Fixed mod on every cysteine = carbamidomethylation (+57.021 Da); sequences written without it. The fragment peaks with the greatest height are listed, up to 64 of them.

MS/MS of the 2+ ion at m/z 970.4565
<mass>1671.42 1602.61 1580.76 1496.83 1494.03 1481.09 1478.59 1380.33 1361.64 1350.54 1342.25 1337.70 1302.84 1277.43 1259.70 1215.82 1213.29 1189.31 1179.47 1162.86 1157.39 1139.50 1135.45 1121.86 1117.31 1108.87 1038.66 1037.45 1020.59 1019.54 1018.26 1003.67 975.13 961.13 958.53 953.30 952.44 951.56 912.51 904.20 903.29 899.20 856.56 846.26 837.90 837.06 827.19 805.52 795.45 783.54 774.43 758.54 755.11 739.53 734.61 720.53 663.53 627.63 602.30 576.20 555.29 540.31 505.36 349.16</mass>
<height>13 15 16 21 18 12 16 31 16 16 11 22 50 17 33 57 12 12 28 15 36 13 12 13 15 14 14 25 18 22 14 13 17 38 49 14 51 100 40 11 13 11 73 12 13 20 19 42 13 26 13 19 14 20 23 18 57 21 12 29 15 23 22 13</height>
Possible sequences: {"LGS(ph)GGSVSPEALAASAGVSSR": 0.65, "LGSGGS(ph)VSPEALAASAGVSSR": 0.25, "LGSGGSVS(ph)PEALAASAGVSSR": 0.10}
Localization is not certain.
Peak annotations for the first candidate: 505.36 y5; 540.31 b7-H3PO4; 663.53 y7; 734.61 y8; 805.52 y9; 951.56 b10; 952.44 b10 M+1; 961.13 prec-H2O^2; 1215.82 y13; 1259.70 b14-H2O; 1302.84 y14

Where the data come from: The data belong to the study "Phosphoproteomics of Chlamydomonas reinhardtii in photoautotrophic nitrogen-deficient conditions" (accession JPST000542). Conditions of this sample: organism: Chlamydomonas reinhardtii; material: cells; genotype: tar1-1 mutant; medium: photoautotrophic, nitrogen-deficient, air with 5% CO2. Proteolytic enzyme: trypsin. The instrument was LTQ Orbitrap. Low-resolution MS/MS; allow 0.5 m/z on fragment masses.